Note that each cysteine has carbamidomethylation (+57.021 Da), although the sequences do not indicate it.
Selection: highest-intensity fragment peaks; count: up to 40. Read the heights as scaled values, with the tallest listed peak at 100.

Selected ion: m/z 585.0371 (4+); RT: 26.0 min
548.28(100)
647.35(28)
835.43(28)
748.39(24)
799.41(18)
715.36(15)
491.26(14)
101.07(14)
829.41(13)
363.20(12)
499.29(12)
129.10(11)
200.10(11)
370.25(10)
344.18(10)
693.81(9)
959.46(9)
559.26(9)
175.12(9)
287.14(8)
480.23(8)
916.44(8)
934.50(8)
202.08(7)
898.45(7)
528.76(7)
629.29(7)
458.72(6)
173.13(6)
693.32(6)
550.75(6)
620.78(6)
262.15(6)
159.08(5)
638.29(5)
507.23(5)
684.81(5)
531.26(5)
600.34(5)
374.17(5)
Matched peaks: {"y1": 175.12, "y2": 262.15, "y3": 363.20, "y4": 491.26, "y5": 548.28, "y6": 647.35, "y7": 748.39, "y8": 835.43, "y9": 934.50, "b4": 370.25, "b5": 499.29, "b6": 600.34, "b7": 715.36, "b8": 829.41, "b9": 916.44, "b9(2+)": 458.72, "b11(2+)": 559.26, "b13(2+)": 638.29, "y5-NH3": 531.26, "b10-NH3(2+)": 507.23, "b13-H2O(2+)": 629.29, "b14-H2O(2+)": 693.32, "b14-NH3(2+)": 693.81, "int SA": 159.08, "int AQ": 200.10, "int NS": 202.08, "int SAQ": 287.14, "int LET": 344.18, "int SSAQ": 374.17, "Q immonium": 101.07}
Proposed peptides:
  KGALETDNSNSSAQVSTVGQTSR | confident, 99%
Calculated mass: 2336.1204 Da
Mass error: -0.5 ppm
Intensity explained: 83%
Backbone bonds with an ion: 17 of 22
Species: Homo sapiens

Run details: Biological source: Homo sapiens. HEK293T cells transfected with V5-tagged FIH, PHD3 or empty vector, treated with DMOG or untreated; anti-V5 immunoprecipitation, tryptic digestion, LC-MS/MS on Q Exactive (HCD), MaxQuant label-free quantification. Sample details: strain: HEK293T; medium: DMEM with 10% fetal calf serum and 2 mM glutamine; method: Q Exactive, HCD, label-free. Enzymatic digestion was performed using trypsin. Fragment ions were generated by HCD.